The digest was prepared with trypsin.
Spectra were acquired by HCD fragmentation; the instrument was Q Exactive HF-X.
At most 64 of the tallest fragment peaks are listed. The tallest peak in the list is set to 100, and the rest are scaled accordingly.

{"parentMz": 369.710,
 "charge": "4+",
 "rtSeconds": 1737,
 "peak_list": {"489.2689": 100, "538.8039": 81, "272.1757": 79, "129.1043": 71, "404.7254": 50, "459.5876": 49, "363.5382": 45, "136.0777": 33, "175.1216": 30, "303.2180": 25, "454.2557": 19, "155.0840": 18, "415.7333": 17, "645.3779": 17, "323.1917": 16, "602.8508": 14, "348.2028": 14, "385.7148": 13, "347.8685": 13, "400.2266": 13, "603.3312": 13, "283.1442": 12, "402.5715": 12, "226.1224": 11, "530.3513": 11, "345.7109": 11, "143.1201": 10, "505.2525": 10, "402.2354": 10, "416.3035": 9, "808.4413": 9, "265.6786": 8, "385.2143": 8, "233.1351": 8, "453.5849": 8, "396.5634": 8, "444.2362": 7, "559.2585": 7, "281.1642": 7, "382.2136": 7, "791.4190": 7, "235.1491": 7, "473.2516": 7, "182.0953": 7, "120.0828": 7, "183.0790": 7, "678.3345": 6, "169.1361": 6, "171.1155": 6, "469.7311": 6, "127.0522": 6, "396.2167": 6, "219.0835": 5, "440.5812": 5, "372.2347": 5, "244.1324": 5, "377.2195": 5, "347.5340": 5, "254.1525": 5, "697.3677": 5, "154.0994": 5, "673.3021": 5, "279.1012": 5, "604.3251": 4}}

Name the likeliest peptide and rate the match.
  VGDKVFARPETTR: secure

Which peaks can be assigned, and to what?
F immonium 120.0828, a2 129.1043, y1 175.1216, a3 244.1324, y3 377.2195, b4-H2O 382.2136, b4 400.2266, y10^3 402.2354, y10^3 13C 402.5715, y7^2 415.7333, y11^3 440.5812, y12^3 459.5876, y8^2 489.2689, y9^2 538.8039, y10^2 602.8508
Looks chimeric with: QAVYDNIKR, charge 3, m/z 369.54; its peaks: y2 303.2180, y3 416.3035, y4 530.3513, y5 645.3779, y6 808.4413